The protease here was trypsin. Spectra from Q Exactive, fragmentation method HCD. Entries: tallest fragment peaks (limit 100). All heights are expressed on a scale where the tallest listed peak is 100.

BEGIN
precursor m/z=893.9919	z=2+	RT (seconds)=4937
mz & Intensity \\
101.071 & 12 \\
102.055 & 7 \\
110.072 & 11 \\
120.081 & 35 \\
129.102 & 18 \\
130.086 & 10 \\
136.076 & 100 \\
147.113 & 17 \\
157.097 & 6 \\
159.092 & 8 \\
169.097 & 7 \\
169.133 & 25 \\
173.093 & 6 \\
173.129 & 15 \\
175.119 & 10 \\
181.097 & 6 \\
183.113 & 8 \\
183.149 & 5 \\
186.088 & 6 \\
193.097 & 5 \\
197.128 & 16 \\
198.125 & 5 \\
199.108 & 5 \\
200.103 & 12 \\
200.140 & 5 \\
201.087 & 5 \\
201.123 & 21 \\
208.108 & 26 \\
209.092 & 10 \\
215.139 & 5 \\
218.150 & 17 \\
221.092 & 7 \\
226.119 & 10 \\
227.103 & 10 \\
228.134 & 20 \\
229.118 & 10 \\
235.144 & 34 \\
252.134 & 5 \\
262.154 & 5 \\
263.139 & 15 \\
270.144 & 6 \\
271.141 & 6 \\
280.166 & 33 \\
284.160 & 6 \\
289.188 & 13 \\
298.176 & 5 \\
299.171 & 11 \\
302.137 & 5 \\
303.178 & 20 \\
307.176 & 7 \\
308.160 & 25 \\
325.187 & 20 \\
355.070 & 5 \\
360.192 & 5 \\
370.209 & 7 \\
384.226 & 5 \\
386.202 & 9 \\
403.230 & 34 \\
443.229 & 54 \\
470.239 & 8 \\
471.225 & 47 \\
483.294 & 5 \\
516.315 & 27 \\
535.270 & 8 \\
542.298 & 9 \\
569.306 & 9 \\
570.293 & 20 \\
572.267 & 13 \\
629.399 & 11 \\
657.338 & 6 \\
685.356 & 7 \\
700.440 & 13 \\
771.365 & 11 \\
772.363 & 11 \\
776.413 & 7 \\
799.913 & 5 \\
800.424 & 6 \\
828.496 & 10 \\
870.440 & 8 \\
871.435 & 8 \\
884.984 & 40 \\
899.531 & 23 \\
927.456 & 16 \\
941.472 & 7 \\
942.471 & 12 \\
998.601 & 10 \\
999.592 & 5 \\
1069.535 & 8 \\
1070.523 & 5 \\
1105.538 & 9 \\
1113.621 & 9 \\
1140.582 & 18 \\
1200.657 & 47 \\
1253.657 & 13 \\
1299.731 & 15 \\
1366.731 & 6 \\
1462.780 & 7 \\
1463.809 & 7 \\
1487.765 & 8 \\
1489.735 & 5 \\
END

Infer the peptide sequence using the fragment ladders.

The neutral mass of the precursor (m/z 893.9919, 2+) is 1785.969 Da.

In the y series, reading runs from the C-terminus and begins at water plus a proton (19.018):
y1 147.113: +128.095 = K
y2 218.150: +71.037 = A
y3 289.188: +71.038 = A
y4 403.230: +114.042 = N
y5 516.315: +113.085 = L/I
y6 629.399: +113.084 = L/I
y7 700.440: +71.041 = A
y8 828.496: +128.056 = Q
y9 899.531: +71.035 = A
y10 998.601: +99.070 = V
y11 1113.621: +115.020 = D
y12 1200.657: +87.036 = S
y13 1299.731: +99.074 = V
y14 1462.780: +163.049 = Y
Subtracting the last y ion from MH+: 324.20 = a gap of unknown composition

Take a proton (1.007) as the start and read the b series from the N-terminus:
b2 226.119: +225.112 = maybe P + Q; order not shown
b3 325.187: +99.068 = V

Result: (225.112 Da)VYVSDVAQALLNAAK, incomplete where a mass is shown. L stands for leucine or isoleucine, which have the same mass.

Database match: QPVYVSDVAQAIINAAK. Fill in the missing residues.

Gap 225.112 -> QP (225.111)
Peptide mass: 1785.962 Da (calculated).

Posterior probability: 0.99
Fragment ions:
a1	101.071
y1-H2O	129.102
y1-NH3	130.086
immonium Y	136.076
y1	147.113
internal-PV-CO	169.133
internal-NA	186.088
internal-PV	197.128
a2	198.125
internal-AQ	200.103
y2-H2O	200.140
y2-NH3	201.123
b2-H2O	208.108
b2-NH3	209.092
y2	218.150
b2	226.119
internal-IN	228.134
internal-VY-CO	235.144
internal-VY	263.139
internal-AQA	271.141
y3	289.188
internal-VAQ	299.171
internal-VSD	302.137
b3-H2O	307.176
b3-NH3	308.160
b3	325.187
internal-PVY	360.192
internal-VAQA	370.209
internal-AQAI	384.226
y4-NH3	386.202
y4	403.230
b4-H2O	470.239
b4-NH3	471.225
y5	516.315
b5-H2O	569.306
b5-NH3	570.293
y6	629.399
y7	700.440
b7-H2O	771.365
y8	828.496
b8-H2O	870.440
precursor-H2O^2+	884.984
y9	899.531
b9-H2O	941.472
y10	998.601
b10-H2O	1069.535
b10-NH3	1070.523
y11	1113.621
y12	1200.657
b12-H2O	1253.657
y13	1299.731
b13-H2O	1366.731
y14	1462.780